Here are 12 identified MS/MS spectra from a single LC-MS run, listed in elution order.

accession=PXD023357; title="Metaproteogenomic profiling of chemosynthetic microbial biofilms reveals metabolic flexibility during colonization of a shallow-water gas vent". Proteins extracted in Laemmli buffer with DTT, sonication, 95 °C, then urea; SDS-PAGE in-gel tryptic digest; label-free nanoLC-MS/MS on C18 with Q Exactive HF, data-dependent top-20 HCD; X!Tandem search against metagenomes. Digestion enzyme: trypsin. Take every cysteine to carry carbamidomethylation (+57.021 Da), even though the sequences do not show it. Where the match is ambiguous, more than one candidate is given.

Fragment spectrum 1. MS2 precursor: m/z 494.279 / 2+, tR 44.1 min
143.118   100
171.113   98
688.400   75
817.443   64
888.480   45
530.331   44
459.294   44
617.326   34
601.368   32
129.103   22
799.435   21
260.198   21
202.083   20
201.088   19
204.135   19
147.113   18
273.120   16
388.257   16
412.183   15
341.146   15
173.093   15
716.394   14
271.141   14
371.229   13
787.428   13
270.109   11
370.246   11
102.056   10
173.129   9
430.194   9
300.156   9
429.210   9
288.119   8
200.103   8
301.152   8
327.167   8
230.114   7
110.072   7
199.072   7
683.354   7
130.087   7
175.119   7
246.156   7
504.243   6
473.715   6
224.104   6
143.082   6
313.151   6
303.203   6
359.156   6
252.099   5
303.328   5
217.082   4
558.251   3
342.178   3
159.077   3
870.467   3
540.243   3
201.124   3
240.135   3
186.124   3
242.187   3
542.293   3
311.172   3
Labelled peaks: 147.11 = y1 +K | 260.20 = y2 +L | 388.26 = y3 +Q | 459.29 = y4 +A | 530.33 = y5 +A | 601.37 = y6 +A | 688.40 = y7 +S | 817.44 = y8 +E | 888.48 = y9 +A | 171.11 = b2 +VA | 300.16 = b3 +E | 129.10 = y1-H2O | 130.09 = y1-NH3 | 242.19 = y2-H2O | 370.25 = y3-H2O | 371.23 = y3-NH3 | 799.44 = y8-H2O | 870.47 = y9-H2O | 143.12 = a2 | 143.08 = internal-AA | 159.08 = internal-SA | 173.09 = internal-AE-CO | 199.07 = internal-ES-H2O | 200.10 = internal-AQ | 201.09 = internal-AE | 217.08 = internal-ES | 230.11 = internal-SAA | 270.11 = internal-AES-H2O | 271.14 = internal-AAQ | 288.12 = internal-AES | 301.15 = internal-SAAA | 342.18 = internal-AAAQ | 359.16 = internal-AESA | 102.06 = imm E
Assignment: VAESAAAQLK
Conf.: 99%
Backbone bonds with an ion: 9 of 9
Neutral mass: 986.543 Da

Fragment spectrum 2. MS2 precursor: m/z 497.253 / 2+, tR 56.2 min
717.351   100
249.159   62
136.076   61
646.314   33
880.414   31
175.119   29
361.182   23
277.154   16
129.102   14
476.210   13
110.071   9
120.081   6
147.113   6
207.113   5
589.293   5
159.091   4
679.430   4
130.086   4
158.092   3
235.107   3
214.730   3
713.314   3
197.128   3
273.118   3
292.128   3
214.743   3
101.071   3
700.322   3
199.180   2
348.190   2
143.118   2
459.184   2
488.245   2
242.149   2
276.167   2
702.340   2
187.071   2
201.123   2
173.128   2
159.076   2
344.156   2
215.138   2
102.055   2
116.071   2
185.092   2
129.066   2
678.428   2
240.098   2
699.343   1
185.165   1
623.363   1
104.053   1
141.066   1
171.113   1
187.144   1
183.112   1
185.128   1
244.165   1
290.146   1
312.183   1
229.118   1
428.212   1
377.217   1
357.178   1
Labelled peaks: 175.12 = y1 +R | 290.15 = y2 +D | 361.18 = y3 +A | 476.21 = y4 +D | 589.29 = y5 +I | 646.31 = y6 +G | 717.35 = y7 +A | 880.41 = y8 +Y | 277.15 = b2 +IY | 348.19 = b3 +A | 158.09 = y1-NH3 | 273.12 = y2-NH3 | 344.16 = y3-NH3 | 459.18 = y4-NH3 | 699.34 = y7-H2O | 700.32 = y7-NH3 | 249.16 = a2 | 488.25 = parent-H2O^2 | 101.07 = internal-AG-CO | 129.07 = internal-AG | 143.12 = internal-GI-CO | 159.08 = internal-DA-CO | 171.11 = internal-GI | 187.07 = internal-DA | 201.12 = internal-ID-CO | 207.11 = internal-YA-CO | 229.12 = internal-ID | 235.11 = internal-YA | 242.15 = internal-AGI | 292.13 = internal-YAG | 357.18 = internal-AGID | 136.08 = imm Y
Assignment: IYAGIDADR
Conf.: 99%
Backbone bonds with an ion: 8 of 8
Neutral mass: 992.491 Da

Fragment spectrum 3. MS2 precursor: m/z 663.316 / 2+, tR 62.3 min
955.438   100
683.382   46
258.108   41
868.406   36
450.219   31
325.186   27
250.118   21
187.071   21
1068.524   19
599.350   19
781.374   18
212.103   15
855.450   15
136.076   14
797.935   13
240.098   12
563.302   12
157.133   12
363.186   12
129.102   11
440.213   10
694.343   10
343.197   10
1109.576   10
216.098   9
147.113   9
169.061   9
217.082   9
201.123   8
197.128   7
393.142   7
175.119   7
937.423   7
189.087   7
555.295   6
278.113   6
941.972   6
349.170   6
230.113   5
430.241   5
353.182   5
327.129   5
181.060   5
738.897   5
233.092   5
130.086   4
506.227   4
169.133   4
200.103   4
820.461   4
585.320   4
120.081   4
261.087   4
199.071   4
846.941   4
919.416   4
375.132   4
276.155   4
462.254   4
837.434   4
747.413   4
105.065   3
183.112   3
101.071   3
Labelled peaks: 147.11 = y1 +K | 276.16 = y2 +E | 694.34 = y6 | 781.37 = y7 +S | 868.41 = y8 +S | 955.44 = y9 +S | 1068.52 = y10 +I | 187.07 = b2 +EG | 258.11 = b3 +A | 129.10 = y1-H2O | 130.09 = y1-NH3 | 937.42 = y9-H2O | 169.06 = b2-H2O | 240.10 = b3-H2O | 353.18 = b4-H2O | 440.21 = b5-H2O | 230.11 = a3 | 183.11 = internal-IS-H2O | 201.12 = internal-IS
Assignment: EGAISSSM(ox)ISAEK
Conf.: 98%
Backbone bonds with an ion: 8 of 12
Neutral mass: 1324.617 Da

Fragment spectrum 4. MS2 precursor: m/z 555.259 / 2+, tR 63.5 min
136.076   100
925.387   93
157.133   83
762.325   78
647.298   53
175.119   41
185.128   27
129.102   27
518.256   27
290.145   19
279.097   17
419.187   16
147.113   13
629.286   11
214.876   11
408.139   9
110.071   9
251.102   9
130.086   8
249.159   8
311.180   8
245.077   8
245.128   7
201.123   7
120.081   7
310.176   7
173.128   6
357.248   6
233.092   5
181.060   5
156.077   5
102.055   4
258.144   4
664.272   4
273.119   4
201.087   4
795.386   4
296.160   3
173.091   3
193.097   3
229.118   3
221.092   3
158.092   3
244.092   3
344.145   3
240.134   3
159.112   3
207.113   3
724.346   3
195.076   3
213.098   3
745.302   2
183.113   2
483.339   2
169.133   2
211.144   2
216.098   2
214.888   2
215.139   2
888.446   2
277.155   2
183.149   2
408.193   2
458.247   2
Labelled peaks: 175.12 = y1 +R | 290.15 = y2 +D | 419.19 = y3 +E | 518.26 = y4 +V | 647.30 = y5 +E | 762.33 = y6 +D | 925.39 = y7 +Y | 185.13 = b2 +AL | 158.09 = y1-NH3 | 273.12 = y2-NH3 | 629.29 = y5-H2O | 745.30 = y6-NH3 | 157.13 = a2 | 201.12 = internal-EV-CO | 229.12 = internal-EV | 245.08 = internal-DE | 249.16 = internal-LY-CO | 251.10 = internal-YD-CO | 277.16 = internal-LY | 279.10 = internal-YD | 344.15 = internal-DEV | 408.14 = internal-YDE | 102.06 = imm E | 136.08 = imm Y
Assignment: ALYDEVEDR
Conf.: 99%
Backbone bonds with an ion: 7 of 8
Neutral mass: 1108.503 Da

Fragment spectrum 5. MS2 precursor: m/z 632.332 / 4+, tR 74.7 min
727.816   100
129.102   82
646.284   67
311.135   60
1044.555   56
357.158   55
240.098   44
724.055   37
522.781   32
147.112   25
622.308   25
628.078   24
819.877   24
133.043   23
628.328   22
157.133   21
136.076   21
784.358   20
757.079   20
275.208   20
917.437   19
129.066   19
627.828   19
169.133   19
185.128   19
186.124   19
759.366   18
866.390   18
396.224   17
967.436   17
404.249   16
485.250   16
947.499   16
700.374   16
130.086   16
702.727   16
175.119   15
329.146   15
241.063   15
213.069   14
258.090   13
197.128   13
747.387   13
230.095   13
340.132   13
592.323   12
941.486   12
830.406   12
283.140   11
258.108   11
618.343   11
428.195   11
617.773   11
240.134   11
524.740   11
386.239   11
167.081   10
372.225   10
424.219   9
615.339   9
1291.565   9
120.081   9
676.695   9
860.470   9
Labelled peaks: 147.11 = y1 +K | 275.21 = y2 +K | 404.25 = y3 +E | 618.34 = y5 +VD | 747.39 = y6 +E | 860.47 = y7 +L | 947.50 = y8 +S | 1044.56 = y9 +P | 522.78 = y9^2 | 615.34 = y11^2 +GK | 676.70 = y18^3 | 700.37 = y19^3 +A | 724.06 = y20^3 +A | 757.08 = y21^3 +V | 592.32 = y22^4 +P | 258.09 = b2 +CP | 357.16 = b3 +V | 428.20 = b4 +A | 129.10 = y1-H2O | 130.09 = y1-NH3 | 386.24 = y3-H2O | 133.04 = a1 | 230.10 = a2 | 627.83 = parent-H2O^4 | 628.08 = parent-NH3^4 | 628.33 = parent-NH3^4 iso1
Assignment: CPVAAIRPAM(ox)VDGKPSLEVDEKK
Conf.: 99%
Backbone bonds with an ion: 14 of 22
Neutral mass: 2525.299 Da

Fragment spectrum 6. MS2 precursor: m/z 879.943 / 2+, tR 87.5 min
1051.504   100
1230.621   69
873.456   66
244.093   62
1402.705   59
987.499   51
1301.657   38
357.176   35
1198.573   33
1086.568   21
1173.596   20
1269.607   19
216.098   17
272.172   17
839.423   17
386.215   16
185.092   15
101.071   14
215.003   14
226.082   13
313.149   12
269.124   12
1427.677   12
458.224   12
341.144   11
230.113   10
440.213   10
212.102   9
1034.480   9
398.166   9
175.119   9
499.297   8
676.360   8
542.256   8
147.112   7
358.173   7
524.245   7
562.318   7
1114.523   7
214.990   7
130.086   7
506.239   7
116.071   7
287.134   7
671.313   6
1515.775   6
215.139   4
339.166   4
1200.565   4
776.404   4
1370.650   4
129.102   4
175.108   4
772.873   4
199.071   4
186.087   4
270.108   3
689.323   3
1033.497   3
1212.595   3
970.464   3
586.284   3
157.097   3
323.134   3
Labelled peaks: 175.12 = y1 +R | 272.17 = y2 +P | 386.22 = y3 +N | 499.30 = y4 +I | 776.40 = y6 +NY | 873.46 = y7 +P | 987.50 = y8 +N | 1086.57 = y9 +V | 1173.60 = y10 +S | 1230.62 = y11 +G | 1301.66 = y12 +A | 1402.71 = y13 +T | 244.09 = b2 +NE | 357.18 = b3 +I | 458.22 = b4 +T | 586.28 = b6 +AG | 970.46 = y8-NH3 | 226.08 = b2-H2O | 339.17 = b3-H2O | 440.21 = b4-H2O | 216.10 = a2 | 212.10 = internal-NP | 215.14 = internal-IT | 230.11 = internal-TAG | 358.17 = internal-GSVN
Assignment: NEITAGSVNPNYINPR
Conf.: 99%
Backbone bonds with an ion: 13 of 15
Neutral mass: 1757.871 Da

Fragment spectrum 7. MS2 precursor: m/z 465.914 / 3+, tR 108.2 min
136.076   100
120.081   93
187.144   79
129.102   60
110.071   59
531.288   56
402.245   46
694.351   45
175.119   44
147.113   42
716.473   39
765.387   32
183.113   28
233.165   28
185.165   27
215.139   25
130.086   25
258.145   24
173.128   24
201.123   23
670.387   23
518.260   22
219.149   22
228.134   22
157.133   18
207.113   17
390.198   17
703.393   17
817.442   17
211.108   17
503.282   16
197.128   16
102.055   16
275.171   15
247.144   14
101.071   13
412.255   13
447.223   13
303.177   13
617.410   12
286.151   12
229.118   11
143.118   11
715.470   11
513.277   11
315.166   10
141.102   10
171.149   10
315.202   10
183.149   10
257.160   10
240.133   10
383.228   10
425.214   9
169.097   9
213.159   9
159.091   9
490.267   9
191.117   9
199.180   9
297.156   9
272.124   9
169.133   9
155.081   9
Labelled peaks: 175.12 = y1 +R | 303.18 = y2 +Q | 402.25 = y3 +V | 531.29 = y4 +E | 694.35 = y5 +Y | 765.39 = y6 +A | 247.14 = b2 +FV | 447.22 = b4 +EA | 518.26 = b5 +A | 286.15 = y2-NH3 | 513.28 = y4-H2O | 219.15 = a2 | 490.27 = a5 | 272.12 = internal-EAA | 101.07 = imm Q | 102.06 = imm E | 120.08 = imm F | 136.08 = imm Y
Assignment: FVEAAIAYEVQR
Conf.: 99%
Backbone bonds with an ion: 9 of 11
Neutral mass: 1394.720 Da

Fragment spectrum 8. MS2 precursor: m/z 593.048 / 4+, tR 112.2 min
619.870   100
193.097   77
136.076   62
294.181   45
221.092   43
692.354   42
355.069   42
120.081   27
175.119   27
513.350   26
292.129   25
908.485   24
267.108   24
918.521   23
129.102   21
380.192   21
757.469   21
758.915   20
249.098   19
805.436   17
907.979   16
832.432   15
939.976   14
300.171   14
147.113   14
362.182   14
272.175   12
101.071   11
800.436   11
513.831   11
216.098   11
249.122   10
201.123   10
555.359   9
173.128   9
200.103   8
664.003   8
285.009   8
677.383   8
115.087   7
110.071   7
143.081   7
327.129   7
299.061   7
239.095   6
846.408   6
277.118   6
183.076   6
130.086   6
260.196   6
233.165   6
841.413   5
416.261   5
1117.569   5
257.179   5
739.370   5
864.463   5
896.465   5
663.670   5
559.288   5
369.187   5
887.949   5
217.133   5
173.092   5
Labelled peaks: 175.12 = y1 +R | 513.35 = y4 +PLK | 257.18 = y4^2 | 757.47 = y6 +PF | 513.83 = y8^2 +RI | 619.87 = y10^2 +PD | 677.38 = y11^2 +D | 758.92 = y12^2 +Y | 221.09 = b2 +GY | 193.10 = a2 | 216.10 = internal-QS | 369.19 = internal-PDR | 101.07 = imm Q | 120.08 = imm F | 136.08 = imm Y
Assignment: GYGTQSQMYDPDRIPFPLKR
Conf.: 90%
Backbone bonds with an ion: 8 of 19
Neutral mass: 2368.163 Da

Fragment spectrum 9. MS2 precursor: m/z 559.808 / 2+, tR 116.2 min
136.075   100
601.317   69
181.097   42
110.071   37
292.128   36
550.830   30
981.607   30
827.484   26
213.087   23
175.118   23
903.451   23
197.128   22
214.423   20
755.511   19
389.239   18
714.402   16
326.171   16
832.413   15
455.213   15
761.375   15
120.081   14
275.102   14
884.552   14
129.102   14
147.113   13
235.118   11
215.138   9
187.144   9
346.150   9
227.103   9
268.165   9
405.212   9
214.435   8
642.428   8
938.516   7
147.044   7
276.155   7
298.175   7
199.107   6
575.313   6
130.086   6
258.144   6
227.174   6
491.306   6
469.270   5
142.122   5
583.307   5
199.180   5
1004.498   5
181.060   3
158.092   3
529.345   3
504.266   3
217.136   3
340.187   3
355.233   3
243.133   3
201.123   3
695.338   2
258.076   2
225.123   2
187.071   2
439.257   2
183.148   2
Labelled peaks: 147.11 = y1 +K | 276.16 = y2 +E | 389.24 = y3 +I | 504.27 = y4 +D | 601.32 = y5 +P | 714.40 = y6 +L | 827.48 = y7 +L | 292.13 = b2 +YQ | 405.21 = b3 +L | 129.10 = y1-H2O | 130.09 = y1-NH3 | 258.14 = y2-H2O | 583.31 = y5-H2O | 938.52 = y8-NH3 | 469.27 = y8-H2O^2 | 275.10 = b2-NH3 | 326.17 = internal-LPD | 355.23 = internal-QLL | 439.26 = internal-LLPD | 455.21 = internal-PDIE | 136.08 = imm Y
Assignment: YQLLPDIEK
Conf.: 99%
Backbone bonds with an ion: 7 of 8
Neutral mass: 1117.601 Da

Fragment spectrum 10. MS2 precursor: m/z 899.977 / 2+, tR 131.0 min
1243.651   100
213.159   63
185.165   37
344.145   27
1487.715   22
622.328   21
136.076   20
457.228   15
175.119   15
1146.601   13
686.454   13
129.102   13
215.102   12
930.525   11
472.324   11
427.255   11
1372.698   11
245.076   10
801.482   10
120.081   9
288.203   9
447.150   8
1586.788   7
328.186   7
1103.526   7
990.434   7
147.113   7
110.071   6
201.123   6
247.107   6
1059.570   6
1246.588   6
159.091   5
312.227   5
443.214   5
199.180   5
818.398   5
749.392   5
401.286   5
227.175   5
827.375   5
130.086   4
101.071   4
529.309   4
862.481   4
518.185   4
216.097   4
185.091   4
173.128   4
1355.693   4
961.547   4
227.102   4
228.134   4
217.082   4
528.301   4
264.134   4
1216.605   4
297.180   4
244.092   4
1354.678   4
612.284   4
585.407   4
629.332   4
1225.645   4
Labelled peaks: 175.12 = y1 +R | 288.20 = y2 +L | 401.29 = y3 +I | 472.32 = y4 +A | 585.41 = y5 +I | 686.45 = y6 +T | 801.48 = y7 +D | 930.53 = y8 +E | 1059.57 = y9 +E | 1146.60 = y10 +S | 1243.65 = y11 +P | 622.33 = y11^2 | 1372.70 = y12 +E | 1487.72 = y13 +D | 1586.79 = y14 +V | 213.16 = b2 +VI | 312.23 = b3 +V | 427.26 = b4 +D | 1225.65 = y11-H2O | 1354.68 = y12-H2O | 185.17 = a2 | 185.09 = internal-PS | 199.18 = internal-IL-CO | 215.10 = internal-VD | 217.08 = internal-SE | 227.10 = internal-EP | 227.18 = internal-IL | 245.08 = internal-DE | 328.19 = internal-IVD | 344.15 = internal-VDE | 457.23 = internal-IVDE | 1355.69 = y12-H2O iso1
Assignment: VIVDEPSEEDTIAILR
Conf.: 99%
Backbone bonds with an ion: 14 of 15
Neutral mass: 1797.939 Da

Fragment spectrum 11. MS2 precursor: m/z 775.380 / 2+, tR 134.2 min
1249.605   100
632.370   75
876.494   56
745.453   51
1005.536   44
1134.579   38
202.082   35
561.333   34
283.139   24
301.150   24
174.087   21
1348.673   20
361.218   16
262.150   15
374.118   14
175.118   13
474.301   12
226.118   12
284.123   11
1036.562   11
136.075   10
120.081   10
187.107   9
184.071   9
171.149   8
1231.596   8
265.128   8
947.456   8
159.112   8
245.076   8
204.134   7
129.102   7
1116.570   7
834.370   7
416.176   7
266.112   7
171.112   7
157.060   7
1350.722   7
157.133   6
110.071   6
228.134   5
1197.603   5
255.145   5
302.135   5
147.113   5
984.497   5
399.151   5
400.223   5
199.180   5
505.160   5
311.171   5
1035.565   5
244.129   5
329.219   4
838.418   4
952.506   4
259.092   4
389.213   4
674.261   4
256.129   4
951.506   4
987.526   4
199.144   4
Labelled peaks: 175.12 = y1 +R | 262.15 = y2 +S | 361.22 = y3 +V | 474.30 = y4 +I | 561.33 = y5 +S | 632.37 = y6 +A | 745.45 = y7 +I | 876.49 = y8 +M | 1005.54 = y9 +E | 1134.58 = y10 +E | 1249.61 = y11 +D | 1348.67 = y12 +V | 202.08 = b2 +NS | 301.15 = b3 +V | 416.18 = b4 +D | 674.26 = b6 +EE | 987.53 = y9-H2O | 1116.57 = y10-H2O | 1231.60 = y11-H2O | 184.07 = b2-H2O | 283.14 = b3-H2O | 284.12 = b3-NH3 | 399.15 = b4-NH3 | 174.09 = a2 | 159.11 = internal-SV-CO | 187.11 = internal-SV | 245.08 = internal-DE | 259.09 = internal-EE | 302.14 = internal-SVD | 374.12 = internal-DEE | 505.16 = internal-DEEM
Assignment: NSVDEEMIASIVSR
Conf.: 99%
Backbone bonds with an ion: 12 of 13
Neutral mass: 1548.745 Da

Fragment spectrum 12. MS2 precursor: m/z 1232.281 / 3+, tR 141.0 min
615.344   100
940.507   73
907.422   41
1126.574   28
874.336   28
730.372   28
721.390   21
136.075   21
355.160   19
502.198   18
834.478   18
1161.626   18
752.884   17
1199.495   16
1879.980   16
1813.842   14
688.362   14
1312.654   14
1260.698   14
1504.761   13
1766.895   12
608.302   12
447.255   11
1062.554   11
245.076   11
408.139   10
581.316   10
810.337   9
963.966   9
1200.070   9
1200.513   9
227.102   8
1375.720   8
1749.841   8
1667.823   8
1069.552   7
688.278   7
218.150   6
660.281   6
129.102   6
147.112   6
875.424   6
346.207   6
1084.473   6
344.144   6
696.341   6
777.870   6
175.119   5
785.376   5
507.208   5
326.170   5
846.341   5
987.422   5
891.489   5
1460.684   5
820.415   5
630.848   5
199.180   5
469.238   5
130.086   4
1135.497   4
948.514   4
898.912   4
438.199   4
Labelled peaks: 147.11 = y1 +K | 608.30 = b5 | 721.39 = b6 +I | 834.48 = b7 +I | 891.49 = b8 +G | 948.51 = b9 +G | 1062.55 = b10 +N | 1161.63 = b11 +V | 581.32 = b11^2 | 1260.70 = b12 +V | 630.85 = b12^2 | 1375.72 = b13 +D | 688.36 = b13^2 | 1504.76 = b14 +E | 752.88 = b14^2 | 1667.82 = b15 +Y | 1766.90 = b16 +V | 1879.98 = b17 +I | 1312.65 = b23^2 | 129.10 = y1-H2O | 130.09 = y1-NH3 | 875.42 = b16-NH3^2 | 1460.68 = b26-NH3^2 | 199.18 = a2 | 227.10 = internal-PE | 245.08 = internal-DE | 326.17 = internal-IDP | 344.14 = internal-VDE | 355.16 = internal-PEQ | 408.14 = internal-DEY | 502.20 = internal-PEQM(ox) | 507.21 = internal-VDEY | 688.28 = internal-PEQM(ox)W | 136.08 = imm Y
Assignment: IIDEHIIGGNVVDEYVIPEQM(ox)WGEAIDPATQVK
Conf.: 90%
Backbone bonds with an ion: 15 of 32
Neutral mass: 3693.821 Da